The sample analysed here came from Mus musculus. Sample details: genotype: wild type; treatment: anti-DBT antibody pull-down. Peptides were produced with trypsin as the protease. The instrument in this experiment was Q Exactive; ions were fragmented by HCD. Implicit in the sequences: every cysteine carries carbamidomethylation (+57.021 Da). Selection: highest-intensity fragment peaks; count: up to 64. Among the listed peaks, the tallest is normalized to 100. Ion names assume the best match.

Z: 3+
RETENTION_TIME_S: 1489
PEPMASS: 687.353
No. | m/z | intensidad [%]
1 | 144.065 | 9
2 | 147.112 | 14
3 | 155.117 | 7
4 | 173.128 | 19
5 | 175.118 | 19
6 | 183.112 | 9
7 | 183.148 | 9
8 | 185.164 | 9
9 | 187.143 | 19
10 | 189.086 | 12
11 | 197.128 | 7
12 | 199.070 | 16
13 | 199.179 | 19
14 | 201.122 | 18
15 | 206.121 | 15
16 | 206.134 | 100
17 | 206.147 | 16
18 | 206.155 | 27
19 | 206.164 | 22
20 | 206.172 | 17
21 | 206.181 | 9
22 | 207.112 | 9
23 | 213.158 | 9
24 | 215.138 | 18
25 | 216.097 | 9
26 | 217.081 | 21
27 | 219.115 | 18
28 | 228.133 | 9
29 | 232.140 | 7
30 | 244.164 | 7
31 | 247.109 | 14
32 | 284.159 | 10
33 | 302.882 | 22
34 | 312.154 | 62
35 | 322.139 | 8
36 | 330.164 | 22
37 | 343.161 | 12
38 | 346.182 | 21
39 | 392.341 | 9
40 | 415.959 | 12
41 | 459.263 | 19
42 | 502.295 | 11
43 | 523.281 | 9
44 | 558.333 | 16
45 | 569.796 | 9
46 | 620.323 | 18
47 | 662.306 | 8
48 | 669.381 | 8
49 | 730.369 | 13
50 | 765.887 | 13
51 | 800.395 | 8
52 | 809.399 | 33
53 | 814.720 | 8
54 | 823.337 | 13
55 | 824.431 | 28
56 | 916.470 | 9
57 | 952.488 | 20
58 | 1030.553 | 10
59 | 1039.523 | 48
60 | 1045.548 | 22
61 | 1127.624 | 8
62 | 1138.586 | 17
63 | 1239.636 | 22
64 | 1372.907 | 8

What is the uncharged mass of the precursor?
2059.037 Da, calculated as (m/z − 1.00728) × 3.

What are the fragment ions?
| m/z | ion |
|---|---|
| 175.118 | y_1 +R |
| 232.140 | y_2 +G |
| 346.182 | y_4 +GG |
| 459.263 | y_5 +L |
| 558.333 | y_6 +V |
| 824.431 | y_8 +HE |
| 952.488 | y_9 +Q |
| 1039.523 | y_10 +S |
| 1138.586 | y_11 +V |
| 569.796 | y_11(2+) |
| 1239.636 | y_12 +T |
| 620.323 | y_12(2+) |
| 730.369 | y_14(2+) +GY |
| 765.887 | y_15(2+) +A |
| 809.399 | y_16(2+) +S |
| 217.081 | b_2 +DT |
| 330.164 | b_3 +L |
| 800.395 | y_16-H2O(2+) |
| 199.070 | b_2-H2O |
| 312.154 | b_3-H2O |
| 189.086 | a_2 |
| 173.128 | IS-CO internal |
| 183.112 | IS-H2O internal |
| 185.164 | VL-CO internal |
| 187.143 | TL-CO internal |
| 197.128 | TL-H2O internal |
| 201.122 | IS internal |
| 213.158 | VL internal |
| 215.138 | TL internal |
| 216.097 | SQ internal |
| 228.133 | LGG internal |
| 322.139 | GYT internal |

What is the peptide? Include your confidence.
DTLISAGYTVSQHEVLGGGR [almost certain, 99%]

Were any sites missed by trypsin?
No site was missed.

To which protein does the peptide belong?
Myosin light chain kinase 3 (Mylk3, Q3UIZ8), residues 482 to 501.